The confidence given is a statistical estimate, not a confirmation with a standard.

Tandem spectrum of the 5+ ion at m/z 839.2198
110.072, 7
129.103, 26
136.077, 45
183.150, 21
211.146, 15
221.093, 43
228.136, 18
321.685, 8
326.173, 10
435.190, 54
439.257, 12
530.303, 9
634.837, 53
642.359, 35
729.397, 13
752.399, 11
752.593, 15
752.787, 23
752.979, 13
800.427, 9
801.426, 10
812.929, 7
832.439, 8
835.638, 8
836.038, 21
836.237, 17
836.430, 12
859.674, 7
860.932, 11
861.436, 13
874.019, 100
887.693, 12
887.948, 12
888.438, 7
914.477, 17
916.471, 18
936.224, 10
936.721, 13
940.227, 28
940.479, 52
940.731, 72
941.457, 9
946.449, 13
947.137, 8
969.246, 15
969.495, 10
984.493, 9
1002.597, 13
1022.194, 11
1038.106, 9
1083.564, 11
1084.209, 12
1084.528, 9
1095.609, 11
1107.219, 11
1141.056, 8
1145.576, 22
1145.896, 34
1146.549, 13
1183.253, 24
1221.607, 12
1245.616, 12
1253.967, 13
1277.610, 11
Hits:
1. YGVDPILDAWLLHFMTENNLEHSIDPEKNASPEQLR (confidence 0.90)
Calculated monoisotopic mass: 4191.0371 Da
Precursor error: +6.1 ppm
Bonds covered: 11 of 35
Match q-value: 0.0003
Source protein: Damage-control phosphatase ARMT1-like metal-binding domain-containing protein (C3Y92_06435, A0A4P6HJ70)
Residues: 18-53
Neutral mass: 4191.063 Da
Stretches of unproven order: Y1-G2, V3-D4, P5-I6, A9-E21, H22-D25, P26-K28, P32-R36
Peaks accounted for: 110.072 Imm-H | 136.077 Imm-Y | 221.093 b(2) | 321.685 y(5)(2+) | 326.173 internal DPI | 435.190 b(4) | 439.257 internal DPIL | 634.837 y(11)(2+) | 642.359 y(5) | 729.397 y(6) | 800.427 y(7) | 860.932 y(15)(2+) | 861.436 y(15)(2+) 13C | 914.477 y(8) | 916.471 y(16)-H2O(2+) | 1107.219 y(28)(3+) | 1145.576 y(29)(3+) | 1183.253 y(30)(3+)

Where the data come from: Sample details: material: cells; genotype: wild type; treatment: electron donor: ethanol; dose: 20 mM; medium: sulfate basal medium with cobalt and vitamin B12; time: mid-exponential phase. Digestion of the proteins employed trypsin. The peptide ions were fragmented by HCD; the mass spectrometer was Orbitrap Exploris 480.